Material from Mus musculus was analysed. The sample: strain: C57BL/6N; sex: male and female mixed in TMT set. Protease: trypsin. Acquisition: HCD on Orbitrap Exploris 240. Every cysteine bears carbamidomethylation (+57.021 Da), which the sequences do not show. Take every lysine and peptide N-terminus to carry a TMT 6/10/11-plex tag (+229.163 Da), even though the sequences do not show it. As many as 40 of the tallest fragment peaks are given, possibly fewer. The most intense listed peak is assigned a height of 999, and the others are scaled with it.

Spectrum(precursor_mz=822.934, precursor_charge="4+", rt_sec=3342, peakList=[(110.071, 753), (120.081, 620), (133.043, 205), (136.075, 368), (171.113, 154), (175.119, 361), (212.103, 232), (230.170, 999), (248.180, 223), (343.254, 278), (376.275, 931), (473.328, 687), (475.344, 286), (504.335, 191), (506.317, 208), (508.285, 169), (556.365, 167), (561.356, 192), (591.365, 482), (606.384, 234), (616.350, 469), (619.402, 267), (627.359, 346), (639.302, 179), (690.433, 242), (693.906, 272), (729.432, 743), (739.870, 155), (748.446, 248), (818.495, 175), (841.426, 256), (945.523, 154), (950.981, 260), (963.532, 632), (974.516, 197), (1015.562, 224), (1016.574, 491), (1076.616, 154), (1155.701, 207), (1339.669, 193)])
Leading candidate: LYLEGTGINPTPVDLHEQQLSLNQHSR (strong)
Modifications: only the fixed ones | Monoisotopic mass: 3287.7101 Da | Share of listed intensity explained: 38% | Bonds covered: 10 of 26 | Organism: Mus musculus | Measured neutral mass: 3287.707 Da | Order taken from the database: G5-G7, N9-T11, P12-H16, E17-L20, S21-S26
Ions assigned: 110.071 is imm. H, 136.075 is imm. Y, 175.119 is y(1), 230.170 is intact tag, 343.254 is b(1), 506.317 is b(2), 619.402 is b(3), 748.446 is b(4), 841.426 is y(7), 945.523 is b(7)-H2O, 950.981 is y(16)^2, 963.532 is b(7), 1076.616 is b(8), 1339.669 is y(11)